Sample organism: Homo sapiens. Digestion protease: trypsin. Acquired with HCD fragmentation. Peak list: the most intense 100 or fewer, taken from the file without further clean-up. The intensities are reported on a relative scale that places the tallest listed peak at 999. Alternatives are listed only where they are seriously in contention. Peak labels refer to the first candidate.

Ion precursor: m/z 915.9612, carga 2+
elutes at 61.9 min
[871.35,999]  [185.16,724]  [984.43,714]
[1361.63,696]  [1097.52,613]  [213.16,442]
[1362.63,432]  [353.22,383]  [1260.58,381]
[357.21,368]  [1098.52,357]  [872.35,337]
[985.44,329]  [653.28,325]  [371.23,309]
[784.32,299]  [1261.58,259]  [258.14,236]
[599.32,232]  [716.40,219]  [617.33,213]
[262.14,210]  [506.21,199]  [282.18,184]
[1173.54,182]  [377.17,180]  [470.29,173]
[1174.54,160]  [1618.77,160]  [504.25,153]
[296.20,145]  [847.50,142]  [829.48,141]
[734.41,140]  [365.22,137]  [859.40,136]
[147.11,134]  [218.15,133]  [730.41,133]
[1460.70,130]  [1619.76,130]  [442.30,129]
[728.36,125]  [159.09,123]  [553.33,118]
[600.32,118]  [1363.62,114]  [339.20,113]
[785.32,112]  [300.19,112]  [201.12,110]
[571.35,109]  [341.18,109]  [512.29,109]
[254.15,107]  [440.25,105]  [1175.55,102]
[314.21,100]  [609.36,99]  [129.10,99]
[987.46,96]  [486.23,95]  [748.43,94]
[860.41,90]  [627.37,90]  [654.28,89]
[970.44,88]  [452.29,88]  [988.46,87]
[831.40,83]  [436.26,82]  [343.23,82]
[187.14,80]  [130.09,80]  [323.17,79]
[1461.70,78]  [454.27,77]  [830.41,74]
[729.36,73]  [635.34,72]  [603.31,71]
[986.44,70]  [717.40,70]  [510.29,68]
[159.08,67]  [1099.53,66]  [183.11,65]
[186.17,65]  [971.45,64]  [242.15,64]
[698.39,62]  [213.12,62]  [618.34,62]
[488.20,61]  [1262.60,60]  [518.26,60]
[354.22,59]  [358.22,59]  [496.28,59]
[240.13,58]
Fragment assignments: 147.11 is y1 +K, 262.14 is y2 +D, 377.17 is y3 +D, 506.21 is y4 +E, 653.28 is y5 +F, 784.32 is y6 +M, 871.35 is y7 +S, 984.43 is y8 +I, 1097.52 is y9 +I, 1260.58 is y10 +Y, 1361.63 is y11 +T, 1460.70 is y12 +V, 1618.77 is y14 +SA, 213.16 is b2 +VI, 300.19 is b3 +S, 371.23 is b4 +A, 470.29 is b5 +V, 571.35 is b6 +T, 734.41 is b7 +Y, 847.50 is b8 +I, 129.10 is y1-18, 130.09 is y1-17, 488.20 is y4-18, 282.18 is b3-18, 353.22 is b4-18, 452.29 is b5-18, 553.33 is b6-18, 716.40 is b7-18, 829.48 is b8-18, 185.16 is a2, 343.23 is a4, 442.30 is a5, 159.08 is int SA, 183.11 is int IS-18, 201.12 is int IS, 240.13 is int SAV-18, 258.14 is int SAV, 296.20 is int IIS-18, 314.21 is int IIS, 186.17 is a2 iso1, 354.22 is b4-18 iso1, 654.28 is y5 iso1, 717.40 is b7-18 iso1, 785.32 is y6 iso1, 872.35 is y7 iso1, 985.44 is y8 iso1, 986.44 is y8 iso2, 1098.52 is y9 iso1, 1099.53 is y9 iso2, 1261.58 is y10 iso1, 1362.63 is y11 iso1, 1461.70 is y12 iso1, 1619.76 is y14 iso1
Putative IDs: {"VISAVTYIISMFEDDK": "high"}
Monoisotopic mass: 1829.9121 Da
Precursor error: -2.3 ppm
Backbone bonds with an ion: 14 of 15
From protein: Glutamyl aminopeptidase (ENPEP, Q07075)
Protein positions: 695-710
Species: Homo sapiens